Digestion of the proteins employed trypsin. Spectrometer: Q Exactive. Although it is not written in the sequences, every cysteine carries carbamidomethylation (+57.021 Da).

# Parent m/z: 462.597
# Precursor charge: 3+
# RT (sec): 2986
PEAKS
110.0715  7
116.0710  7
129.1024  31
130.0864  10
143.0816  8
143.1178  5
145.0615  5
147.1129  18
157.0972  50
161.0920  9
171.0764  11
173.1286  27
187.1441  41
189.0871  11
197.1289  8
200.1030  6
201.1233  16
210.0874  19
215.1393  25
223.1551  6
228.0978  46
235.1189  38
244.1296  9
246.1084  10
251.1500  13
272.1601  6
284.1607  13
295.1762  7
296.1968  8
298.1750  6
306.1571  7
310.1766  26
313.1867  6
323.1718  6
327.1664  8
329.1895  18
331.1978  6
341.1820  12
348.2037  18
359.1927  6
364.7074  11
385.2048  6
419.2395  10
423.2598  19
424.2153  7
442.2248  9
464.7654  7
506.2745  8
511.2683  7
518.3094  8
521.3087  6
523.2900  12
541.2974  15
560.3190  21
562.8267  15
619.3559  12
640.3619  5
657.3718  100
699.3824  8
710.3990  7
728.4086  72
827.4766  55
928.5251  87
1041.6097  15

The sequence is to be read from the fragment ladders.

The precursor has m/z 462.597 and charge 3+, which gives a neutral mass of 1384.769 Da.

Starting from water plus a proton (19.018), the y series reads from the C-terminus:
y1 147.1129: +128.0951 = K
y2 310.1766: +163.0637 = Y
y3 423.2598: +113.0832 = L/I
y4 560.3190: +137.0592 = H
y5 657.3718: +97.0528 = P
y6 728.4086: +71.0368 = A
y7 827.4766: +99.0680 = V
y8 928.5251: +101.0485 = T
y9 1041.6097: +113.0846 = L/I
Last y -> MH+ (whole peptide): 344.17 = residues not identified by this step

The b series goes from the N-terminus, and its starting value is a proton (1.007):
b? 157.0972: +156.0899 = possibly R, or G + V (order not shown)
b? 244.1296: +87.0324 = S

b 244.1296 plus y 1041.6097 differs from the neutral mass plus two protons by 101.04 = T

Putting the steps together: {156.0899}STLTVAPHLYK. This is not a full sequence. Mass does not tell L from I, so L stands for either.

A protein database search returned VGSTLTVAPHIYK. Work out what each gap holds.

156.0899 = VG (calculated 156.090)
The peptide's calculated mass is 1384.771 Da.

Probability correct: 99%
Marked peaks: imm H at 110.0715, a2+ at 129.1024, y1-NH3+ at 130.0864, internal GS at 145.0615, y1+ at 147.1129, b2+ at 157.0972, internal ST-CO at 161.0920, internal ST-H2O at 171.0764, internal TV-CO at 173.1286, internal TL-CO at 187.1441, internal ST at 189.0871, internal TL-H2O at 197.1289, internal TV at 201.1233, internal TL at 215.1393, internal HI-CO at 223.1551, internal GST-H2O at 228.0978, internal PH at 235.1189, b3+ at 244.1296, internal GST at 246.1084, internal HI at 251.1500, internal TVA at 272.1601, internal APH at 306.1571, y2+ at 310.1766, b4-H2O+ at 327.1664, y5++ at 329.1895, internal PHI at 348.2037, internal GSTL at 359.1927, y6++ at 364.7074, internal APHI at 419.2395, y3+ at 423.2598, y8++ at 464.7654, internal PHIY at 511.2683, y9++ at 521.3087, b6-H2O+ at 541.2974, y4+ at 560.3190, y10-H2O++ at 562.8267, b7-H2O+ at 640.3619, y5+ at 657.3718, y6+ at 728.4086, y7+ at 827.4766, y8+ at 928.5251, y9+ at 1041.6097